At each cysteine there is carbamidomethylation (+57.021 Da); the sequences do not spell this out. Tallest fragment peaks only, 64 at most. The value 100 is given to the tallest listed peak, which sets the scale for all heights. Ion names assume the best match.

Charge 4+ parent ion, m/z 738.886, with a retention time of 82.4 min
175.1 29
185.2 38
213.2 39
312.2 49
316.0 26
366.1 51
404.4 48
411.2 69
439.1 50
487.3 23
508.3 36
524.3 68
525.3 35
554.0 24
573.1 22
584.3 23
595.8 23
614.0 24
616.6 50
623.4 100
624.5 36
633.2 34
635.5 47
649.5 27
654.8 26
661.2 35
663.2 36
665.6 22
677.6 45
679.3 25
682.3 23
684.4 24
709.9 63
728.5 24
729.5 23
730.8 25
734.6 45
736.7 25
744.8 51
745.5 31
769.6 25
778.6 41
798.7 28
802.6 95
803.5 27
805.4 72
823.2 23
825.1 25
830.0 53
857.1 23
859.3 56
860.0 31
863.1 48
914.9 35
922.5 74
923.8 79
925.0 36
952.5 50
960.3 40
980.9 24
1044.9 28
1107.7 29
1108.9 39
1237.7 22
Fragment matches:
  175.1 y1
  312.2 y2
  411.2 y3
  524.3 y4
  623.4 y5
  736.7 y6
  404.4 y7++
  922.5 y8
  1107.7 y11
  825.1 y16++
  960.3 y19++
  366.1 b3
  649.5 b6
  744.8 b15++
  802.6 b16++
  859.3 b17++
  573.1 b17+++
  923.8 b18++
  980.9 b20++
  1108.9 b23++
  734.6 parent-H2O++++
  624.5 y5 iso1
Ranking:
1. IDHPDAEKAGAQALADLEGGADALVLVHR 0.99
Modifications: none | Molecular formula: C127H206N38O43 | Explained intensity: 43% | Bond coverage: 17 of 28 | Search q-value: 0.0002 | Neutral mass: 2951.515 Da

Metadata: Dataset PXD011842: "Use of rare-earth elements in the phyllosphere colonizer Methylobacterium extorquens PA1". The sample comes from Methylorubrum extorquens PA1. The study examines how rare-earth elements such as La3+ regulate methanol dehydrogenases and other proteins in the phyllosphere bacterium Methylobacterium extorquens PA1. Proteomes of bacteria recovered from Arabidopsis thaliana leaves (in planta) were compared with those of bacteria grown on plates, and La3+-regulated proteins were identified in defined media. Sample conditions: strain: PA1; material: bacterial cells. The enzyme used for digestion was trypsin. Mass spectrometer: Orbitrap Fusion. Fragmentation method: HCD. MS2 resolution: low (0.5 m/z tolerance).